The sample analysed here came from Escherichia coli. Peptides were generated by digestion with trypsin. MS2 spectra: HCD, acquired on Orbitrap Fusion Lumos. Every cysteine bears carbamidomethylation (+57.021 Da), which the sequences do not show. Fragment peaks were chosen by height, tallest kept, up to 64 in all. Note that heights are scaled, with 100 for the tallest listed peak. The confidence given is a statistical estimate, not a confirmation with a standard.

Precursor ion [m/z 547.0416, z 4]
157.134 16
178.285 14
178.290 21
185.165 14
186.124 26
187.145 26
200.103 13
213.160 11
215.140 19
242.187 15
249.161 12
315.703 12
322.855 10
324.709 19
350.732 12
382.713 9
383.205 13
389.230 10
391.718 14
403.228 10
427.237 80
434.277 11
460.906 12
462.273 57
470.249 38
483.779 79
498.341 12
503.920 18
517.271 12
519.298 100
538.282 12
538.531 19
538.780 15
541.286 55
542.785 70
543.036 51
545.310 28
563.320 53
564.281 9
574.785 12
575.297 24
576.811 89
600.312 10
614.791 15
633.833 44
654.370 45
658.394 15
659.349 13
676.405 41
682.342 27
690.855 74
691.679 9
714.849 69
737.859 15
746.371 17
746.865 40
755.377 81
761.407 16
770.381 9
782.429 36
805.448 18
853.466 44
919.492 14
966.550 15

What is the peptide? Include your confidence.
GKYITIENNDALAQLAGHTR, high

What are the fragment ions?
186.12 is b2, 187.15 is internal IT-CO, 200.10 is internal AQ, 215.14 is internal IT, 322.86 is y9 3+, 382.71 is y7-H2O 2+, 383.21 is y7-NH3 2+, 391.72 is y7 2+, 403.23 is b7 2+, 427.24 is y8 2+, 434.28 is a4, 460.91 is y13 3+, 462.27 is b4, 470.25 is y4, 483.78 is y9 2+, 503.92 is y14 3+, 517.27 is b9 2+, 519.30 is y10 2+, 541.29 is y5, 542.79 is prec-NH3 4+, 543.04 is prec-NH3 4+ 13C, 545.31 is b5-H2O, 563.32 is b5, 574.79 is b10 2+, 575.30 is y16 3+, 576.81 is y11 2+, 633.83 is y12 2+, 654.37 is y6, 658.39 is b6-H2O, 676.41 is b6, 682.34 is y13-NH3 2+, 690.86 is y13 2+, 746.37 is y14-H2O 2+, 746.87 is y14-NH3 2+, 755.38 is y14 2+, 782.43 is y7, 805.45 is b7, 853.47 is y8, 919.49 is b8, 966.55 is y9

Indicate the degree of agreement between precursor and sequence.
The calculated m/z comes out at 547.0395, for an error of +3.9 ppm.

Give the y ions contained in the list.
y4, y5, y6, y7, y8, y9, y10, y11, y12, y13, y14 and y16.